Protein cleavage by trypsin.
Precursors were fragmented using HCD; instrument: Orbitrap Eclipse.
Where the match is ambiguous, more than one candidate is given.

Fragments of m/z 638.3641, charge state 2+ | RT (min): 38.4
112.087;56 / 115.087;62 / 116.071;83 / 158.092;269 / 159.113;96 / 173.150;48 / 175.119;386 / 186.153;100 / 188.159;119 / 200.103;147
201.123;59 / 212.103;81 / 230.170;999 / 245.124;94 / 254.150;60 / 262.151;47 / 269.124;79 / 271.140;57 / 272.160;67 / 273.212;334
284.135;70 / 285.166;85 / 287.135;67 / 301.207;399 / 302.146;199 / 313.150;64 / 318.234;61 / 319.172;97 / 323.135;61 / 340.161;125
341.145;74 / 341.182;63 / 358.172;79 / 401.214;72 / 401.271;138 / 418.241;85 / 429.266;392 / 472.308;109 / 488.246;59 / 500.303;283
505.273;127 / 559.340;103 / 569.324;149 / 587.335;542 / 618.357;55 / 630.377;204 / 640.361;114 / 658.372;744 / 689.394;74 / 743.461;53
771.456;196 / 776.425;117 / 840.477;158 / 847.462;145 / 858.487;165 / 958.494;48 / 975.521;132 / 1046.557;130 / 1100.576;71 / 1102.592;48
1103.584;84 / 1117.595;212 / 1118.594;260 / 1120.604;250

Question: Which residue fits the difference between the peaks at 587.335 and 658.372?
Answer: The step is 71.037; alanine (A) has residue mass 71.037 and matches it.

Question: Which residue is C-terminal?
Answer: Arginine, symbol R.

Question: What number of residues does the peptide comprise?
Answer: 11 residues in total.

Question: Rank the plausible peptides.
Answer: (tmt)-AQASAISVGSR [99%]

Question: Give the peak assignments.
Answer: 112.09 immonium R-17, 158.09 y1-17, 175.12 y1, 200.10 int QA, 201.12 int IS, 230.17 cleaved tag, 245.12 y2-17, 254.15 int SAI-18, 262.15 y2, 269.12 int QAS-18, 272.16 int SAI, 273.21 a1, 287.14 int QAS, 301.21 b1, 302.15 y3-17, 319.17 y3, 358.17 int QASA, 401.21 y4-17, 401.27 a2, 418.24 y4, 429.27 b2, 472.31 a3, 488.25 y5-17, 500.30 b3, 505.27 y5, 559.34 a4, 569.32 b4-18, 587.34 b4, 618.36 y6, 630.38 a5, 640.36 b5-18, 658.37 b5, 689.39 y7, 743.46 a6, 771.46 b6, 776.43 y8, 840.48 b7-18, 847.46 y9, 858.49 b7, 958.49 y10-17, 975.52 y10

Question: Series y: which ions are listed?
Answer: y1, y2, y3, y4, y5, y6, y7, y8, y9 and y10.

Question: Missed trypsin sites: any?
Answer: Missed sites: 0.